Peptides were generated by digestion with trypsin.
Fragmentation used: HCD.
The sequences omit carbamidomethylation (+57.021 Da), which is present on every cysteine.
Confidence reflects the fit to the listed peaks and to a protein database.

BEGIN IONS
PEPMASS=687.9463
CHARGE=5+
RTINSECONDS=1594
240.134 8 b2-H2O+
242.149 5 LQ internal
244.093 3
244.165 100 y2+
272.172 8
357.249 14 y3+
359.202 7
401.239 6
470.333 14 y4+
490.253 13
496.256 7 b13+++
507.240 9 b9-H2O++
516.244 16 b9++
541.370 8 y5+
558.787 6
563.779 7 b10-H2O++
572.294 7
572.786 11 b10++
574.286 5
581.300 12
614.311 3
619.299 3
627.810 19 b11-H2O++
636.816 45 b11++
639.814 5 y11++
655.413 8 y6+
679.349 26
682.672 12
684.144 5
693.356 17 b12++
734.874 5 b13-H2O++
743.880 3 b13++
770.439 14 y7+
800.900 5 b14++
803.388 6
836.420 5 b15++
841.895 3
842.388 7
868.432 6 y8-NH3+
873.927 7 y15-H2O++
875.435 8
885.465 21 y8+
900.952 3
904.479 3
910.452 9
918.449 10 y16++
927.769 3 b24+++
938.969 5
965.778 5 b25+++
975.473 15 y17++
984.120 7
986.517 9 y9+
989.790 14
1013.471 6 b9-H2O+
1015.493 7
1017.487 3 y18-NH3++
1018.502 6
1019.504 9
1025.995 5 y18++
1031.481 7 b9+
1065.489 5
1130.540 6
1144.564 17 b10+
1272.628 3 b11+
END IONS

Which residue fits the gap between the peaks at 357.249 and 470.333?
The interval measures 113.084 and matches leucine or isoleucine (L/I), residue mass 113.084.

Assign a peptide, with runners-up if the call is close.
EKLKAADCDLQITNAQTKEEYTDDNALIPK
Certainty: 0.99

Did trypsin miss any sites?
No cut occurred after K2, K4 and K18, so the count is 3.

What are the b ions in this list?
b9, b10, b11, b12, b13, b14, b15, b24 and b25.

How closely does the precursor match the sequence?
Calculated m/z: 687.9448; error: +2.2 ppm.

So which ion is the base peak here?
The peak at m/z 244.165 is the ion y2+, which here means the last 2 residues (PK), charge 1+.